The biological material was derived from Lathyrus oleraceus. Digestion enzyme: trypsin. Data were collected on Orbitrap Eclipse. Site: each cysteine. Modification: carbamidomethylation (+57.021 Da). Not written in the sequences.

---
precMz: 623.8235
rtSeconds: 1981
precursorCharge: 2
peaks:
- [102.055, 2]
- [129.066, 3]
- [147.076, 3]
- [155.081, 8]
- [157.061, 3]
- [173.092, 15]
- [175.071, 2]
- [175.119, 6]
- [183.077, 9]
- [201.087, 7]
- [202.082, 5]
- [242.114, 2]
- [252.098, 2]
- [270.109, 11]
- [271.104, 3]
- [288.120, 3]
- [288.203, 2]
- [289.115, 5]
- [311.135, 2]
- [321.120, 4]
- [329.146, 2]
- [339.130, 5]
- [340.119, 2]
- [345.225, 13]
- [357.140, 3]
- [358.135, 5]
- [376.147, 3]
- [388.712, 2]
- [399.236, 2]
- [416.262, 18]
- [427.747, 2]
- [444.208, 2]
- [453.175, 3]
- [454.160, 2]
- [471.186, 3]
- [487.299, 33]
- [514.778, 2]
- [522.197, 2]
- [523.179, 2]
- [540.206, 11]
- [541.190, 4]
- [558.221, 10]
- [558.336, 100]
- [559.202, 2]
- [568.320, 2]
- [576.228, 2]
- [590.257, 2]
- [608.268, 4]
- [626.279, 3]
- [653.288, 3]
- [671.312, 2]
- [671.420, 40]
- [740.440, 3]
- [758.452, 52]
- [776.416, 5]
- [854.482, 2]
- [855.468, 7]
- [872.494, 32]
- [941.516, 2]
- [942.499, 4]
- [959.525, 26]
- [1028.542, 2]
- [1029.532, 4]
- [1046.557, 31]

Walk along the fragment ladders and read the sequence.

The uncharged mass of the precursor at m/z 623.8235 (2+) is 1245.632 Da.

y ions read from the C-terminal end; the starting point is water plus a proton (19.018):
y1 175.119: +156.101 = R
y2 288.203: +113.084 = L/I
y3 345.225: +57.022 = G
y4 416.262: +71.037 = A
y5 487.299: +71.037 = A
y6 558.336: +71.037 = A
y7 671.420: +113.084 = L/I
y8 758.452: +87.032 = S
y9 872.494: +114.042 = N
y10 959.525: +87.031 = S
y11 1046.557: +87.032 = S
Whole peptide (MH+) minus the last y ion: 200.08 = a mass that would fit A + E

Stepping through the b ions from the N-terminus, beginning from a proton (1.007):
b2 201.087: +200.080 = a mass that would fit A + E
b3 288.120: +87.033 = S
b 576.228: +288.108 = a mass that would fit C(+57.02) + K, or C(+57.02) + Q

From these steps alone: [200.080]SSNSLAAAGLR. Read L as L or I.

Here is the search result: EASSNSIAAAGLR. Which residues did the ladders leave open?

The gap of 200.080 is EA, calculated 200.080.
Peptide mass: 1245.631 Da (calculated).

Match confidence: 0.99
Ion assignments:
102.055,a_1
129.066,int(AG)
147.076,int(SS-CO)
157.061,int(SS-H2O)
173.092,a_2
175.071,int(SS)
175.119,y_1
183.077,b_2-H2O
201.087,b_2
202.082,int(SN)
270.109,b_3-H2O
271.104,int(SSN-H2O)
288.120,b_3
288.203,y_2
289.115,int(SSN)
345.225,y_3
357.140,b_4-H2O
376.147,int(SSNS)
399.236,y_4-NH3
416.262,y_4
427.747,y_9-H2O^2+
471.186,b_5-H2O
487.299,y_5
514.778,y_11-H2O^2+
558.221,b_6-H2O
558.336,y_6
559.202,b_6-NH3
576.228,b_6
671.420,y_7
740.440,y_8-H2O
758.452,y_8
854.482,y_9-H2O
855.468,y_9-NH3
872.494,y_9
941.516,y_10-H2O
942.499,y_10-NH3
959.525,y_10
1028.542,y_11-H2O
1029.532,y_11-NH3
1046.557,y_11